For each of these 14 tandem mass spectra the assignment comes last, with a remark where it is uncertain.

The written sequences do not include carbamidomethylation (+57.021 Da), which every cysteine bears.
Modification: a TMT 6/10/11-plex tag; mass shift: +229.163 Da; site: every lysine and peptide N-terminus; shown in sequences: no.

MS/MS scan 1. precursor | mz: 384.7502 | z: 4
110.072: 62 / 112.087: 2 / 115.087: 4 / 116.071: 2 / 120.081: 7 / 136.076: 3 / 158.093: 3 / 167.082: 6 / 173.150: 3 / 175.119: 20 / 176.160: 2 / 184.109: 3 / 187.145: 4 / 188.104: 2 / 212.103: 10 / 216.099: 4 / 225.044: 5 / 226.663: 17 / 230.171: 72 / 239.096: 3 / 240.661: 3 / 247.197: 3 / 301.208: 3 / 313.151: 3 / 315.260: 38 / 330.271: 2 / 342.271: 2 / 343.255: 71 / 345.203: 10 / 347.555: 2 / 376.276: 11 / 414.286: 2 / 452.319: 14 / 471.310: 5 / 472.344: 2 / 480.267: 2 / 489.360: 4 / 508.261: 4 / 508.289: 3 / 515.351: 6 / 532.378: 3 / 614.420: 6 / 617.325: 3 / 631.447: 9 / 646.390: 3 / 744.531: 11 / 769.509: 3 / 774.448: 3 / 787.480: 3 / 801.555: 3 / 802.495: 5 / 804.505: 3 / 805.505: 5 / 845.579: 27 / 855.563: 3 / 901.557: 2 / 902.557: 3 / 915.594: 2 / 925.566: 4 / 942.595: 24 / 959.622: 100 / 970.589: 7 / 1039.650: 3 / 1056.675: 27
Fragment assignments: 959.622 y6, 230.171 cleaved tag, 343.255 b1, 110.072 immonium H, 315.260 a1, 1056.675 y7, 845.579 y5, 942.595 y6-NH3, 175.119 y1, 452.319 a2, 744.531 y4, 212.103 int PN, 631.447 y3, 515.351 y2-NH3, 614.420 y3-NH3, 471.310 y6-H2O 2+, 216.099 int NT, 774.448 b5-H2O, 313.151 int PNT, 158.093 y1-NH3, 532.378 y2, 240.661 b2 2+, 1039.650 y7-NH3, 184.109 int PN-CO, 188.104 int NT-CO, 414.286 y5-H2O 2+, 112.087 immonium R-NH3
Sequence: IHPNTLVKR
Certainty: 99%
Other candidates: none found
Formula: C64[13C]8H124N18[15N]2O16
Monoisotopic mass: 1534.9713 Da
Matched intensity: 78%
Bond coverage: 8 of 8
Order not shown by the fragments: none

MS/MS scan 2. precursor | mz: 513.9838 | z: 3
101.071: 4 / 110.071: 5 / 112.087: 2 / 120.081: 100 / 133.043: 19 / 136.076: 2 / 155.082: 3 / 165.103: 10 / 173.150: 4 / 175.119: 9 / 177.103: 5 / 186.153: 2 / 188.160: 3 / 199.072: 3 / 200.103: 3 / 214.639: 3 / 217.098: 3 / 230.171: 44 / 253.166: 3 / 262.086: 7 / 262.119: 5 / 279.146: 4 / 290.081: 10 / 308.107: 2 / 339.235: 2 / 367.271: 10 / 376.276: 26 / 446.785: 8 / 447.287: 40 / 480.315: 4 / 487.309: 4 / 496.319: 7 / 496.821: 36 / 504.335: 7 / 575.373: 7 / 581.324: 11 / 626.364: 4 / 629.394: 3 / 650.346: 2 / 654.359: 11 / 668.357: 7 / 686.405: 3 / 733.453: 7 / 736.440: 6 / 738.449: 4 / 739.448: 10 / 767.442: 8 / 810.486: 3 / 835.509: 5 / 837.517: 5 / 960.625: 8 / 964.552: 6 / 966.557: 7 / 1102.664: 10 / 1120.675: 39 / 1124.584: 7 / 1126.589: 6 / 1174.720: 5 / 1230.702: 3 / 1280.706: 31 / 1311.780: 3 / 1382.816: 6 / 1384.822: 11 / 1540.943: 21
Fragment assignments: 230.171 cleaved tag, 581.324 b3, 175.119 y1, 668.357 b4, 110.071 immonium H, 480.315 y6 2+, 629.394 y3-NH3, 650.346 b4-H2O, 112.087 immonium R-NH3, 339.235 a1
Sequence: HVDSIINKR
Certainty: 90%
Other candidates: none found
Formula: C62[13C]8H120N18[15N]2O18
Monoisotopic mass: 1538.9299 Da
Matched intensity: 14%
Bond coverage: 3 of 8
Order not shown by the fragments: H1-D3, I5-K8

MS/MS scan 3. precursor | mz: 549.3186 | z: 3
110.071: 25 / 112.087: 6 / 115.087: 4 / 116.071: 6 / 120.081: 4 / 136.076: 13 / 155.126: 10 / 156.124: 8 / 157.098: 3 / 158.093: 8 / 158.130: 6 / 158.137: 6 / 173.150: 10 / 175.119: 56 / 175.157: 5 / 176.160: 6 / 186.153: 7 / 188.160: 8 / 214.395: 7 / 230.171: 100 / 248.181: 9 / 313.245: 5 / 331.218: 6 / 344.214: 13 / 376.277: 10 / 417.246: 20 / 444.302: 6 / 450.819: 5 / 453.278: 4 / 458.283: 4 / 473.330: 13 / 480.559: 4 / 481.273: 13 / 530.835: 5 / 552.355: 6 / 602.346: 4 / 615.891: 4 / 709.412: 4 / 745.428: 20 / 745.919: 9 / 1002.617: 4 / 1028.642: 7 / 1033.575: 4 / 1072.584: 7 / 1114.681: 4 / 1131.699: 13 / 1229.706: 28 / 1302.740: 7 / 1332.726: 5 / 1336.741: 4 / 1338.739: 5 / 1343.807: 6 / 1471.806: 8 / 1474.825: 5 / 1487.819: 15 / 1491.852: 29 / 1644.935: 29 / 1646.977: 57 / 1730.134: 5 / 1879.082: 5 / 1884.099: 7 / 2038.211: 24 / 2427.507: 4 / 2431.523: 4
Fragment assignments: 230.171 cleaved tag, 175.119 y1, 1229.706 b6, 110.071 immonium H, 417.246 y3, 136.076 immonium Y, 481.273 b2, 344.214 b1, 158.093 y1-NH3, 1302.740 y8, 112.087 immonium R-NH3, 453.278 a2, 1002.617 y6, 1114.681 b5
Sequence: NHYLKDIER
Certainty: 99%
Other candidates: none found
Formula: C68[13C]8H122N18[15N]2O20
Monoisotopic mass: 1644.9353 Da
Matched intensity: 40%
Bond coverage: 6 of 8
Order not shown by the fragments: L4-K5, I7-E8

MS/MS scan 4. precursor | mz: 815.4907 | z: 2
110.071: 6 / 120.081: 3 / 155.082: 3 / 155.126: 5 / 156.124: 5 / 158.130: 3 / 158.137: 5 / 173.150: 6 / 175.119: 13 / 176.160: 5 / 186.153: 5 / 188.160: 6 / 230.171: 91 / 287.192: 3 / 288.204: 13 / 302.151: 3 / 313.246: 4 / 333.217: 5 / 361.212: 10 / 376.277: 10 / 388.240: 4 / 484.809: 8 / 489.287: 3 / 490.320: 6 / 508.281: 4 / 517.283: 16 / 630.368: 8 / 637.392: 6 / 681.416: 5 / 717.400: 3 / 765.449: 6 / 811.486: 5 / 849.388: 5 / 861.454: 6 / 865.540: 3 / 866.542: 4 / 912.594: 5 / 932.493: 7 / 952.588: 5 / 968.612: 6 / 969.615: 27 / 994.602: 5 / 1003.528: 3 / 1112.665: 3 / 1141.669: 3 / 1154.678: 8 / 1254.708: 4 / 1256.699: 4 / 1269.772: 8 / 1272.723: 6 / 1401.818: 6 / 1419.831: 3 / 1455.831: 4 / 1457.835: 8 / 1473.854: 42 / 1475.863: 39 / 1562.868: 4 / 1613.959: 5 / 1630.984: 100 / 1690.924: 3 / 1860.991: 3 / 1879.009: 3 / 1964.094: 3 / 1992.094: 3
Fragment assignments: 230.171 cleaved tag, 376.277 y1, 361.212 b1, 1269.772 y6, 765.449 y4, 490.320 y2, 637.392 y3, 333.217 a1, 508.281 b2, 1254.708 b6, 120.081 immonium F, 865.540 b3
Sequence: MFKQFNK
Certainty: 90%
Other candidates: none found
Formula: C68[13C]12H127N14[15N]3O16S
Monoisotopic mass: 1628.9681 Da
Matched intensity: 25%
Bond coverage: 6 of 6
Order not shown by the fragments: none

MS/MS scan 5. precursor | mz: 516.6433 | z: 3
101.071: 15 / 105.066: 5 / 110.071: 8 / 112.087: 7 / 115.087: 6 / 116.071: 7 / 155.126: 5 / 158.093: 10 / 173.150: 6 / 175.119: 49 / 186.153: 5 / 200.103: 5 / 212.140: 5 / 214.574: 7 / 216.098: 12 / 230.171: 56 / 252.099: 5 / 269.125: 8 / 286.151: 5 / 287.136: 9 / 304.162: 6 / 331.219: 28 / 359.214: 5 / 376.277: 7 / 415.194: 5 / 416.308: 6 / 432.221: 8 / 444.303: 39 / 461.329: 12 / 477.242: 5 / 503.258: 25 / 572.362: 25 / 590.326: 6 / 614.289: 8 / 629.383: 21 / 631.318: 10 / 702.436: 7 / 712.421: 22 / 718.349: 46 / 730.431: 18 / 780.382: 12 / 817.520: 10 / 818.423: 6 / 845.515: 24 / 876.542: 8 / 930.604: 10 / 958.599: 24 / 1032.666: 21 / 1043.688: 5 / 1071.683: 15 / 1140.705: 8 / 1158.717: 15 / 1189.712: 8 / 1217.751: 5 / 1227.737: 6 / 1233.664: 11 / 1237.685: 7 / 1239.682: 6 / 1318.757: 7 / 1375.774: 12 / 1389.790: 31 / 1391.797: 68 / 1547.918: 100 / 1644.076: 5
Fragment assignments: 1547.918 precursor, 230.171 cleaved tag, 175.119 y1, 331.219 a1, 845.515 b3, 958.599 b4, 1071.683 b5, 101.071 immonium Q, 1158.717 b6, 817.520 a3, 158.093 y1-NH3, 930.604 a4, 1140.705 b6-H2O, 1189.712 y8, 112.087 immonium R-NH3, 1227.737 b7-H2O, 590.326 y5, 1043.688 a5, 477.242 y4, 286.151 y2-NH3, 359.214 b1
Sequence: EKELLSSQR
Certainty: 99%
Other candidates: none found
Formula: C61[13C]8H120N16[15N]2O21
Monoisotopic mass: 1546.9085 Da
Matched intensity: 42%
Bond coverage: 6 of 8
Order not shown by the fragments: K2-E3, S7-Q8

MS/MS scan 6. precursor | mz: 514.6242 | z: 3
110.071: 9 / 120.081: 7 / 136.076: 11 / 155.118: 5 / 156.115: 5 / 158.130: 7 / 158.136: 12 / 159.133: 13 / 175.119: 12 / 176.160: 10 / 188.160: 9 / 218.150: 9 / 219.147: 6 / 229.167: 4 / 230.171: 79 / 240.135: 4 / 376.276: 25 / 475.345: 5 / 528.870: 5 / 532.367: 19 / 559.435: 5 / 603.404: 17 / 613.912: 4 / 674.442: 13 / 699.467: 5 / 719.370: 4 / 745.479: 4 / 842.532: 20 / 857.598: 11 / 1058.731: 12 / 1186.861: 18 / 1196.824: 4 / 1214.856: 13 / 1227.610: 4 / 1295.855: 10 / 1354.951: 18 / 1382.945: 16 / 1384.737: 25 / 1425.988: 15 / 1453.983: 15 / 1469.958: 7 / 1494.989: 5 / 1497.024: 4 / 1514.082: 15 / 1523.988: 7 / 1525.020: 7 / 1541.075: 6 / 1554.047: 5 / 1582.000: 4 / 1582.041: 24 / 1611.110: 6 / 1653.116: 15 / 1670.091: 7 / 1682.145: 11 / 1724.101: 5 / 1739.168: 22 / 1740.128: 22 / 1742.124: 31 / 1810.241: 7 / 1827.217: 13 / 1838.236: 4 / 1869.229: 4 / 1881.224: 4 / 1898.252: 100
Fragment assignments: no assignments
Sequence: no reliable match

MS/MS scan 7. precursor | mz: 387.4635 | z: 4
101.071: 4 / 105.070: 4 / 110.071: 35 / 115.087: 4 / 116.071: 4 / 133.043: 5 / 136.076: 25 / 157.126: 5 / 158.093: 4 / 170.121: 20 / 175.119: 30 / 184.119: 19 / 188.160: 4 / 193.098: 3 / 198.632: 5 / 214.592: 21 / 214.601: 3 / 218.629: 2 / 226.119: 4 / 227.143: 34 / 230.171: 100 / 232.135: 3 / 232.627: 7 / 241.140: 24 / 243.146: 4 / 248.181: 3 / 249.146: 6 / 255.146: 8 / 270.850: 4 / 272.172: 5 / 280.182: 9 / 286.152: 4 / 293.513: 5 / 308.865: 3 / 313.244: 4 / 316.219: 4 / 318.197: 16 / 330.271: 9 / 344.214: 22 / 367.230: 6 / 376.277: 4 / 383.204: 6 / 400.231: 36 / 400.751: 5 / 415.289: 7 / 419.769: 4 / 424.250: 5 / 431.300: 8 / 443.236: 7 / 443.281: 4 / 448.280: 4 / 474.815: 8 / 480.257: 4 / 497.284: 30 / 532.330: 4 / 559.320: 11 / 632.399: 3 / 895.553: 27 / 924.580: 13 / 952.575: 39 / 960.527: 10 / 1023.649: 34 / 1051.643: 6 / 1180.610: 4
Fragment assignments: 230.171 cleaved tag, 110.071 immonium H, 175.119 y1, 136.076 immonium Y, 184.119 b1 2+, 559.320 a3, 960.527 y6, 255.146 y2-NH3, 443.236 y4, 367.230 b1, 383.204 precursor-NH3 4+, 400.751 y5 2+, 424.250 b2, 133.043 immonium C(cam), 272.172 y2, 1180.610 y8, 158.093 y1-NH3
Sequence: HGYCKGNPR
Certainty: 98%
Other candidates: none found
Formula: C61[13C]8H109N19[15N]2O17S
Monoisotopic mass: 1545.8240 Da
Matched intensity: 37%
Bond coverage: 7 of 8
Order not shown by the fragments: G6-N7

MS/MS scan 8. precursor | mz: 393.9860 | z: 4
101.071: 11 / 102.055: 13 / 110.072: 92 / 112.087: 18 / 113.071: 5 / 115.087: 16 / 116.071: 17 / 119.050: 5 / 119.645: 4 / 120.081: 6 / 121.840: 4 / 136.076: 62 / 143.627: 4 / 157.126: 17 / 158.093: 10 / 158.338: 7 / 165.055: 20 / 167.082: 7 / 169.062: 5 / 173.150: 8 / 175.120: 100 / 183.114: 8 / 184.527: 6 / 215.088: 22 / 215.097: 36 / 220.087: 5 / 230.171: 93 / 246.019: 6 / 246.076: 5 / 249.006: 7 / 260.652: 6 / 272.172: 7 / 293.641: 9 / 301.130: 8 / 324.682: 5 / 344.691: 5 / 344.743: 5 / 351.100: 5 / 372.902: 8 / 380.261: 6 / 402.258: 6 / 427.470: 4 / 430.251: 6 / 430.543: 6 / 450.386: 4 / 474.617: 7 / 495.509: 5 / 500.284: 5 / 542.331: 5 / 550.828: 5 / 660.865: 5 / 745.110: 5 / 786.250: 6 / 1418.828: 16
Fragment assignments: no assignments
Sequence: unassigned

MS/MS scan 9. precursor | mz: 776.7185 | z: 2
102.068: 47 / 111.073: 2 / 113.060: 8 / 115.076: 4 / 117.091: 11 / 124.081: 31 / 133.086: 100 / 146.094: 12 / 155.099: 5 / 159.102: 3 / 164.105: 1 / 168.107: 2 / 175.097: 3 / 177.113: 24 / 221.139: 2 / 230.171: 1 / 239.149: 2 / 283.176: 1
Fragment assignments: no assignments
Sequence: not identified

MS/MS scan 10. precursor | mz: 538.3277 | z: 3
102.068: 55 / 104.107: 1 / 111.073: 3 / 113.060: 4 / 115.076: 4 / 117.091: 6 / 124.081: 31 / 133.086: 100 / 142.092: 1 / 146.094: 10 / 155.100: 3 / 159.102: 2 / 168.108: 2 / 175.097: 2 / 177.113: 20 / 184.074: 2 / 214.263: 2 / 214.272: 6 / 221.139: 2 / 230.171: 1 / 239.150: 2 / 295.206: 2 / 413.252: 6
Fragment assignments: no assignments
Sequence: no confident match

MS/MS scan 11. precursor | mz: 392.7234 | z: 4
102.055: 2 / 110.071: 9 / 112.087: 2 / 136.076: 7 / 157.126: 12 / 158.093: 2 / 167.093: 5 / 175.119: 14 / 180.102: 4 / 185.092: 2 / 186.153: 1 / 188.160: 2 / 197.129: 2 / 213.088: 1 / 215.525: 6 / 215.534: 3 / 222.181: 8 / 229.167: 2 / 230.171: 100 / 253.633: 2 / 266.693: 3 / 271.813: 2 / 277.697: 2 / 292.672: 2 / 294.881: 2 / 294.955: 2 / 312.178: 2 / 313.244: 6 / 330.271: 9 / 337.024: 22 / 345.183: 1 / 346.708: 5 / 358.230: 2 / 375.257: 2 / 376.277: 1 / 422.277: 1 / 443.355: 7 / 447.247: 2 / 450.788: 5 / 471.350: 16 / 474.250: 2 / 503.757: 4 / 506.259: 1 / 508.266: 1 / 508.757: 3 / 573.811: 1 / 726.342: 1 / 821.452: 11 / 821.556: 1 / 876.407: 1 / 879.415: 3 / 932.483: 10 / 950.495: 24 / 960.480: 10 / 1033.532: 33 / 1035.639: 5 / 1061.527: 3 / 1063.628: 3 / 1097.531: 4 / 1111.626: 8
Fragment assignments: no assignments
Sequence: no confident match

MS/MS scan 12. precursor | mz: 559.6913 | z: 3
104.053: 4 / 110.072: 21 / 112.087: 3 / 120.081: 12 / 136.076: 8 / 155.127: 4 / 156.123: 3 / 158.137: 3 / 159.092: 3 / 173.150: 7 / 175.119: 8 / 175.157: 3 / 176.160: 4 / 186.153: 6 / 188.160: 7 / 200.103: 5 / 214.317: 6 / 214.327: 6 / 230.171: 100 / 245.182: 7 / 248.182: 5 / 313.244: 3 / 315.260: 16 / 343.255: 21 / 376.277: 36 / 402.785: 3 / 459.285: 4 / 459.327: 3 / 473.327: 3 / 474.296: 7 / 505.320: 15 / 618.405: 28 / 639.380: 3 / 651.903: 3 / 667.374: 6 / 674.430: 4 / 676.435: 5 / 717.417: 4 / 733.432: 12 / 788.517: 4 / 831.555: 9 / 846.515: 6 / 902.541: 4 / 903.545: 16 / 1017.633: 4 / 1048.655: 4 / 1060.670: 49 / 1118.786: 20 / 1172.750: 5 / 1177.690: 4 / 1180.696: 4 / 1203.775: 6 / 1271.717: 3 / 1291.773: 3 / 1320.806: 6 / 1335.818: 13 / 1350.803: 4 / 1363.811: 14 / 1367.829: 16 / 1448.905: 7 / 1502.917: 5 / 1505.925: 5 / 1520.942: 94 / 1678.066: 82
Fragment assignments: 230.171 cleaved tag, 376.277 y1, 618.405 y3, 343.255 b1, 315.260 a1, 505.320 y2, 733.432 y4, 831.555 b3, 474.296 b2, 846.515 y5, 1203.775 y6, 1172.750 b6, 717.417 int MKID, 104.053 immonium M
Sequence: IMKIDIEK
Certainty: 98%
Other candidates: none found
Formula: C68[13C]12H140N13[15N]3O19S
Monoisotopic mass: 1676.0515 Da
Matched intensity: 34%
Bond coverage: 7 of 7
Order not shown by the fragments: none

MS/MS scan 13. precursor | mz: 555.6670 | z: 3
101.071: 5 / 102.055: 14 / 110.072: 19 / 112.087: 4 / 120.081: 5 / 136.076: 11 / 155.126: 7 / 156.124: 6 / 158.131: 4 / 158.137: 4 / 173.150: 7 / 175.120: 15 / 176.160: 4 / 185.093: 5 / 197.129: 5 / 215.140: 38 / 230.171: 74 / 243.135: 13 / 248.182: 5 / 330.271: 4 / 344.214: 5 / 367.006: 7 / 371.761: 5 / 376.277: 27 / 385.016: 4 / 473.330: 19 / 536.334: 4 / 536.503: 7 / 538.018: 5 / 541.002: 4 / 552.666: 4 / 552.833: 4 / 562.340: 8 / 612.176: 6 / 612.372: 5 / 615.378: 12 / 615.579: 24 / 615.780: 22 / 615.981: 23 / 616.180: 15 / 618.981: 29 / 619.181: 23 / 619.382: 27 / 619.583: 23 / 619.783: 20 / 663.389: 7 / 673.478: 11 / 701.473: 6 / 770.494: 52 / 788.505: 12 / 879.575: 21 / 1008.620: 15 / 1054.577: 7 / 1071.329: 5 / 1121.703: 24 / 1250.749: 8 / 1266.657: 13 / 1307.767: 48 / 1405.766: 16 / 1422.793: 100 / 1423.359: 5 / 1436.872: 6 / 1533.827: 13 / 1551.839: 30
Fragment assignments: no assignments
Sequence: unassigned

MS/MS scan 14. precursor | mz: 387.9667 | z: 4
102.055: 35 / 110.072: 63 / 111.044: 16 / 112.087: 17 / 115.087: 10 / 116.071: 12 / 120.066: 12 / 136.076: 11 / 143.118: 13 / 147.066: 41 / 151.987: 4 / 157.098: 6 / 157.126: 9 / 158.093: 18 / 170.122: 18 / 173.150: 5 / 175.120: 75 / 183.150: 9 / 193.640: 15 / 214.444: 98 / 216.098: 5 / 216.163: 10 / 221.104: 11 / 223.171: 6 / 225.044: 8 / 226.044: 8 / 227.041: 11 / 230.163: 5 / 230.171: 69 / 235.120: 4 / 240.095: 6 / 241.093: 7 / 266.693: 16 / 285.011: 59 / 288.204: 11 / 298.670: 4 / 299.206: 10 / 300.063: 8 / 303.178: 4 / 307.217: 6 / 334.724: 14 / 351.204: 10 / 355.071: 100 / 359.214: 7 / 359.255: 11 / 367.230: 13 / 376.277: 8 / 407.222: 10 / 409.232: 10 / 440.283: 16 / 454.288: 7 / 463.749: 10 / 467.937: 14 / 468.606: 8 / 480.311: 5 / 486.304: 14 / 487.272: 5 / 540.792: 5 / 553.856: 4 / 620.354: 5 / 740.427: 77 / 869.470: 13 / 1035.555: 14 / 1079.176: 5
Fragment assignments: 740.427 b5, 230.171 cleaved tag, 110.072 immonium H, 102.055 y1-H2O, 112.087 immonium R-NH3, 440.283 b2-NH3, 193.640 b1 2+, 486.304 y4, 869.470 b6, 120.066 y1, 463.749 b7 2+, 407.222 b9 3+, 303.178 y5-H2O 2+
Sequence: RAPADEGHRPLT
Certainty: 85%
Other candidates: none found
Formula: C63[13C]4H110N21[15N]O20
Monoisotopic mass: 1547.8371 Da
Matched intensity: 31%
Bond coverage: 7 of 11
Order not shown by the fragments: A2-D5, P10-L11

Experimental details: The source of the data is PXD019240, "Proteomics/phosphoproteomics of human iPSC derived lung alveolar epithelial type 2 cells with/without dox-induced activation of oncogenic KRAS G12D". organism=Homo sapiens. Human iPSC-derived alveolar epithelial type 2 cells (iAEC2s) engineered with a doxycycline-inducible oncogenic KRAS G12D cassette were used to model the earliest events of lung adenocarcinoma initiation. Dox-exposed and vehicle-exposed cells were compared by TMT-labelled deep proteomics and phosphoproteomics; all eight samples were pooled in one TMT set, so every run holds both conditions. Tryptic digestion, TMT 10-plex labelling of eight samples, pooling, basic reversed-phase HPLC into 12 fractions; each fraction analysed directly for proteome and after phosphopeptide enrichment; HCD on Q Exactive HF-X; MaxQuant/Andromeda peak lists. Peptides were produced with trypsin as the protease. The experiment used Q Exactive HF-X as its mass spectrometer. Peaks come from MaxQuant's processed lists, in which most multiply charged fragments are given as 1+.